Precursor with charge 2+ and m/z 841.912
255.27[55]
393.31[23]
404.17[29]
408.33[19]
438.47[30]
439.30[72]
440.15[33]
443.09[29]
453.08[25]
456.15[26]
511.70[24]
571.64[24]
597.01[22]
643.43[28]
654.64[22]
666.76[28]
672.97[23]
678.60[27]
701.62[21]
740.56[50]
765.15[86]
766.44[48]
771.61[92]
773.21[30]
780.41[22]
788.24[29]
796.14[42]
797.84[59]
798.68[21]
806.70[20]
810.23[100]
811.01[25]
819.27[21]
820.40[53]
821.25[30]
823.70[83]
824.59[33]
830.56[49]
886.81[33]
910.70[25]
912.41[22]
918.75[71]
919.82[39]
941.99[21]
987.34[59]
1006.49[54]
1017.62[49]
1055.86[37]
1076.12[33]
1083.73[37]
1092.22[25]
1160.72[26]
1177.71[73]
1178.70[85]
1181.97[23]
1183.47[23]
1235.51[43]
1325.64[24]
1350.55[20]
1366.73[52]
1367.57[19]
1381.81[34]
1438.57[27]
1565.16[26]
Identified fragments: 765.15: y14++; 771.61: y8; 912.41: b8; 918.75: y9; 919.82: y9 isotope; 1017.62: y10; 1083.73: b10; 1160.72: y11-NH3; 1177.71: y11; 1366.73: b13; 1367.57: b13 isotope; 1381.81: y13
Peptide: GPM(+15.99)GFC(+57.02)VFGNVAIAAR (0.90)
Mods: oxidation on M3 and carbamidomethylation on C6; Bond coverage: 8 of 15; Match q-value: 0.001; Observed mass: 1681.809 Da; Order taken from the database: G1-P2, G4-F5, G9-N10, V11-I13, A14-R16

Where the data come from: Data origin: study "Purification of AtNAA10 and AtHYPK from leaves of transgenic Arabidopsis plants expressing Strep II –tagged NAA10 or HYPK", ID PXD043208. The specimen is from Arabidopsis thaliana. Protease used: trypsin. Acquisition details: instrument Q Exactive HF, fragmentation CID. Low-resolution MS/MS; allow 0.5 m/z on fragment masses.